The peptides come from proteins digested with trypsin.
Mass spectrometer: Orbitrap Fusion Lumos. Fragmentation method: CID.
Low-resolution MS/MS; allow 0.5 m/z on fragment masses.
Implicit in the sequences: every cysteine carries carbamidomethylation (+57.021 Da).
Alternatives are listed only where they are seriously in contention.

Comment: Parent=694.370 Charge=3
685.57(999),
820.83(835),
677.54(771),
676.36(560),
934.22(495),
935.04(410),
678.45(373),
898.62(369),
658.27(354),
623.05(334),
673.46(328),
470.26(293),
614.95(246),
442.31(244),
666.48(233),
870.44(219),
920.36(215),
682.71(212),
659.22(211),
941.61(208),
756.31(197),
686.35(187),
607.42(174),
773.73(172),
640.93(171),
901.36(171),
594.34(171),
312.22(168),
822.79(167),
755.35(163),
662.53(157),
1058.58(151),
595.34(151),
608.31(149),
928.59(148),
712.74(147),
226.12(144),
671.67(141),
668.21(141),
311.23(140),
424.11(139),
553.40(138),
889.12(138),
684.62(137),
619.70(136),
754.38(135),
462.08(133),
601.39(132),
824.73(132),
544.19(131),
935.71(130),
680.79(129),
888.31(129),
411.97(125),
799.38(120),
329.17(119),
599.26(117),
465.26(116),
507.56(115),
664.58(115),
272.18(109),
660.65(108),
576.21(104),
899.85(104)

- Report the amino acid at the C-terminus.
  Arginine (R)

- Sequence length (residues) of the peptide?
  20 residues in total.

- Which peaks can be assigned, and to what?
  - 820.83: y15++
- 934.22: y18++
- 898.62: y17++
- 658.27: b7
- 623.05: y18+++
- 442.31: b5
- 666.48: b14-H2O++
- 312.22: y2
- 712.74: y13++
- 553.40: b6-H2O or b17+++
- 576.21: y10++

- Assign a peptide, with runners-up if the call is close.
  LTAGVESGSEHPIAHAVLHR (0.99)

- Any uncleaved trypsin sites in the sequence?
  No, none.

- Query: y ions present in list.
  y2, y10, y13, y15, y17 and y18.

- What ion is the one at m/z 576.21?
  The ion y10++ accounts for m/z 576.21: the last 10 residues (HPIAHAVLHR), charge 2+.

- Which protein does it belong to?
  Cation-transporting P-type ATPase B (H641_03797, U1FDA6), residues 515 to 534; number of other genes with the same peptide: 1.